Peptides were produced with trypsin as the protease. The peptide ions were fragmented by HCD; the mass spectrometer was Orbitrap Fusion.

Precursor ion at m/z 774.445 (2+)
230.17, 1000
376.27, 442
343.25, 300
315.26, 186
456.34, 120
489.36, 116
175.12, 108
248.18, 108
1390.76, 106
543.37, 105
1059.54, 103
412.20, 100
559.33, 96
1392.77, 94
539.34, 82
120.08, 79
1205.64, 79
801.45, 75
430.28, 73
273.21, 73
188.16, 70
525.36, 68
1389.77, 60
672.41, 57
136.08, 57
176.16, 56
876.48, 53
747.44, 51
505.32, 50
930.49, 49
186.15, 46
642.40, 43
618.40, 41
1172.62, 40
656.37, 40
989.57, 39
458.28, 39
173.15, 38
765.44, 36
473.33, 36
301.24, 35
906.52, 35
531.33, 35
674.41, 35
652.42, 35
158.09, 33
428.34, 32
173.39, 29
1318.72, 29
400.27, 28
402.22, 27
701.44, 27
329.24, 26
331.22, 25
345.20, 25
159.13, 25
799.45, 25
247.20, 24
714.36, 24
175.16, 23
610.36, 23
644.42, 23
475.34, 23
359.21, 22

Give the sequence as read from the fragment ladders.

Neutral mass 1546.875 Da (precursor m/z 774.445, 2+).

y series (read from the C-terminus; start 19.018, water plus a proton):
y1 376.27: +357.25 = K(+229.16)
y2 489.36: +113.09 = L/I
y3 618.40: +129.04 = E
y4 747.44: +129.04 = E
y5 876.48: +129.04 = E
y6 989.57: +113.09 = L/I
y8 1205.64: +216.07 = a gap, perhaps D + T, or E + S
Spacing between the final y ion and MH+: 342.24 = L/I with the terminal +229.16

The b ladder begins at 1.007 (a proton) and is read from the N-terminus:
b1 343.25: +342.24 = L/I with the terminal +229.16
b2 430.28: +87.03 = S
b3 559.33: +129.05 = E
b4 672.41: +113.08 = L/I
b5 801.45: +129.04 = E
b6 930.49: +129.04 = E
b7 1059.54: +129.05 = E
b8 1172.62: +113.08 = L/I
From the last b ion to the whole peptide (MH+ - H2O): 357.25 = K(+229.16)

Peptide: (+229.16)-LSELEEELK(+229.16) | calculated mass: 1546.886 Da. Note that the steps do not separate L from I.

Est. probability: 99%
Assigned peaks:
  230.17 whole tag
  315.26 a1
  343.25 b1
  376.27 y1
  430.28 b2
  489.36 y2
  531.33 a3
  559.33 b3
  618.40 y3
  644.42 a4
  672.41 b4
  747.44 y4
  765.44 prec-H2O(2+)
  801.45 b5
  876.48 y5
  930.49 b6
  989.57 y6
  1059.54 b7
  1172.62 b8
  1205.64 y8